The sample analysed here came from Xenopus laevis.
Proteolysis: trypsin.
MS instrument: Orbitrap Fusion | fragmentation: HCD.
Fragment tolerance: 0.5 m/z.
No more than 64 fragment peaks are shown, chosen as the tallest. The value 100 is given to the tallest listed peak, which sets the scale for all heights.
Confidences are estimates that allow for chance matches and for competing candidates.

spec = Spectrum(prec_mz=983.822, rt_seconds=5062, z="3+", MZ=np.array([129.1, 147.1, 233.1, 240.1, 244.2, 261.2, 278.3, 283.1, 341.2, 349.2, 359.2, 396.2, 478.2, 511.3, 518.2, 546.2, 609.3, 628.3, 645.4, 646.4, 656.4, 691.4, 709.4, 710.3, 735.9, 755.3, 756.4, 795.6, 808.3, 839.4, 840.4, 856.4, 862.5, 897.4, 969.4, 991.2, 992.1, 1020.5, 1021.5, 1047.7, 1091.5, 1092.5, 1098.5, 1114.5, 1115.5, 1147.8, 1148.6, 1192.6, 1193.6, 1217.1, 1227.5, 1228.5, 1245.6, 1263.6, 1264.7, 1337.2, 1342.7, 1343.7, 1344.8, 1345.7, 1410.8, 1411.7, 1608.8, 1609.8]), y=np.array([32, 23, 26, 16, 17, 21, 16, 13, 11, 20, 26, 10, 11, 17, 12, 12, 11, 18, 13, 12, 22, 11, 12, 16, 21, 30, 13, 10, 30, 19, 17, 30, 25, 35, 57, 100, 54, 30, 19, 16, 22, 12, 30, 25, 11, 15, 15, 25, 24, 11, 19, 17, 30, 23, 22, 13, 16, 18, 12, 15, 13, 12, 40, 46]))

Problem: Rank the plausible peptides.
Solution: FLSNGHVTIPGQLDKDLFQETMEAMK
Chance of being right: 0.99

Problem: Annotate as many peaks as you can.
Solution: 147.1 = y1, 349.2 = y3, 478.2 = y4, 609.3 = y5, 710.3 = y6, 839.4 = y7, 1114.5 = y9, 1227.5 = y10, 1342.7 = y11, 735.9 = y12(2+), 991.2 = y17(2+), 1098.5 = y19(2+), 1147.8 = y20(2+), 897.4 = y24(3+), 261.2 = b2, 656.4 = b6, 755.3 = b7, 856.4 = b8, 969.4 = b9, 129.1 = y1-18, 795.6 = b15-18(2+), 233.1 = a2, 756.4 = b7+i, 1115.5 = y9+i, 1228.5 = y10+i

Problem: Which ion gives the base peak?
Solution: m/z 991.2: y17(2+), the last 17 residues (PGQLDKDLFQETMEAMK), charge 2+.

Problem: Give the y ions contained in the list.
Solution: y1, y3, y4, y5, y6, y7, y9, y10, y11, y12, y17, y19, y20 and y24.

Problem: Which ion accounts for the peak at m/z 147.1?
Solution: The identity of the m/z 147.1 peak is y1: the last residue (K), charge 1+.

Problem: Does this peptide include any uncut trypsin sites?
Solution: The number of missed sites is 1: after K15.